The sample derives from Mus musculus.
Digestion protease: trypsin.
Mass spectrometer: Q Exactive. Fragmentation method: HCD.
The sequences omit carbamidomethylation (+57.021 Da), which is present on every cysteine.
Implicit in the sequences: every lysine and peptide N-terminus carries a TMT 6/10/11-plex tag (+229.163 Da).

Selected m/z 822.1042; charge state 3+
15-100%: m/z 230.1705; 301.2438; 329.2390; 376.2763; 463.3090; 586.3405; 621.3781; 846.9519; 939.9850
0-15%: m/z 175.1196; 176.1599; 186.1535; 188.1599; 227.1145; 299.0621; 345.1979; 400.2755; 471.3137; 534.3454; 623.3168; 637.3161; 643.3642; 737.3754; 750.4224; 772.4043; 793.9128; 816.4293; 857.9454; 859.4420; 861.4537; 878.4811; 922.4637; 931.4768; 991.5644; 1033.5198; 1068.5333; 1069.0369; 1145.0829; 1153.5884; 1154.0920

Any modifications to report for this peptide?
No, nothing to report.

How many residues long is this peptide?
Number of residues: 19.

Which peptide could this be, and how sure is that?
VAADGESREESLIQESASK (near certain)

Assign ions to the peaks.
230.1705 [intact tag] | 301.2438 [a1] | 329.2390 [b1] | 376.2763 [y1] | 400.2755 [b2] | 463.3090 [y2] | 471.3137 [b3] | 534.3454 [y3] | 586.3405 [b4] | 621.3781 [y4] | 637.3161 [b10++] | 643.3642 [b5] | 737.3754 [b12++] | 750.4224 [y5] | 772.4043 [b6] | 793.9128 [b13++] | 816.4293 [precursor-NH3+++] | 846.9519 [y13++] | 857.9454 [b14++] | 859.4420 [b7] | 861.4537 [y6-NH3] | 878.4811 [y6] | 922.4637 [b15++] | 931.4768 [y15-NH3++] | 939.9850 [y15++] | 991.5644 [y7] | 1068.5333 [y18++] | 1069.0369 [y18++ isotope]

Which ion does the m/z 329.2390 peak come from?
It is b1 at m/z 329.2390: the first residue (V), charge 1+.

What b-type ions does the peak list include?
b1, b2, b3, b4, b5, b6, b7, b10, b12, b13, b14 and b15.